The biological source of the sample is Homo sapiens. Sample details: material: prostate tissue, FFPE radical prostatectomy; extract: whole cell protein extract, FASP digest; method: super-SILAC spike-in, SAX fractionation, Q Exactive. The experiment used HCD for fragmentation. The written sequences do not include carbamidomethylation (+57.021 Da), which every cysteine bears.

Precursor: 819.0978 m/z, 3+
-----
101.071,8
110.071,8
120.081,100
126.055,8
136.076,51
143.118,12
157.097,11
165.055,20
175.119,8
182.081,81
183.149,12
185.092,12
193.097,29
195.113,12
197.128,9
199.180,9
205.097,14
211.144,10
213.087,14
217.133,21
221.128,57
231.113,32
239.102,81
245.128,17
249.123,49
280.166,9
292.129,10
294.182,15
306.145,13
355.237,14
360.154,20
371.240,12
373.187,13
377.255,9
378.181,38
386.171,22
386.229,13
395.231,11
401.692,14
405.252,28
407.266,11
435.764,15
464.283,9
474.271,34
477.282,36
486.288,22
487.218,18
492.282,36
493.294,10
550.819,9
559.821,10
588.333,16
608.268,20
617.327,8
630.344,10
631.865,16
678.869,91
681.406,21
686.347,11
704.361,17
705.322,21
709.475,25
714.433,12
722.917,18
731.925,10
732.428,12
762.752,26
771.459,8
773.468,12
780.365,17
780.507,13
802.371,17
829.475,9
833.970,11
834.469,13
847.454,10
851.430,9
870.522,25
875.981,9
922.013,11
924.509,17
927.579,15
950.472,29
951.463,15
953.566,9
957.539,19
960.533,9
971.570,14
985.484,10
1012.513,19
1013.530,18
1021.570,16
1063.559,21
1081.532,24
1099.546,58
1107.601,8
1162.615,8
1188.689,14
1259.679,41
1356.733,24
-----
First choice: FTFPDPPPLSPPVLGLHGVTFGY [near certain, 99%]
Molecular formula: C121H171N25O30
Bond coverage: 15 of 22
From protein: ATP-binding cassette sub-family F member 1 (ABCF1, Q8NE71)
Position in protein: 612-634
Species: Homo sapiens
What each peak is: 182.081 (y1+), 239.102 (y2+), 386.171 (y3+), 487.218 (y4+), 780.365 (y7+), 950.472 (y9+), 1063.559 (y10+), 1162.615 (y11+), 1259.679 (y12+), 630.344 (y12++), 1356.733 (y13+), 678.869 (y13++), 875.981 (y17++), 924.509 (y18++), 249.123 (b2+), 608.268 (b5+), 705.322 (b6+), 802.371 (b7+), 1012.513 (b9+), 1099.546 (b10+), 231.113 (b2-H2O+), 378.181 (b3-H2O+), 1081.532 (b10-H2O+), 221.128 (a2+), 157.097 (internal GV), 183.149 (internal PL-CO), 185.092 (internal SP), 195.113 (internal PP), 197.128 (internal PV), 205.097 (internal FG), 211.144 (internal PL), 213.087 (internal PD), 217.133 (internal FP-CO), 245.128 (internal FP), 294.182 (internal PPV), 306.145 (internal TFG), 360.154 (internal FPD), 395.231 (internal PPLS), 405.252 (internal PPPL), 407.266 (internal PPVL), 464.283 (internal PPVLG), 492.282 (internal PPPLS), 617.327 (internal PDPPPL), 110.071 (imm(H)), 120.081 (imm(F)), 136.076 (imm(Y))
Probable co-eluting peptide: GLPFQANAQDIINFFAPLKPVR, 3+, precursor 819.46. Ions: 175.119 (y1+), 371.240 (y3+), 709.475 (y6+), 780.507 (y7+), 927.579 (y8+), 1188.689 (y10+)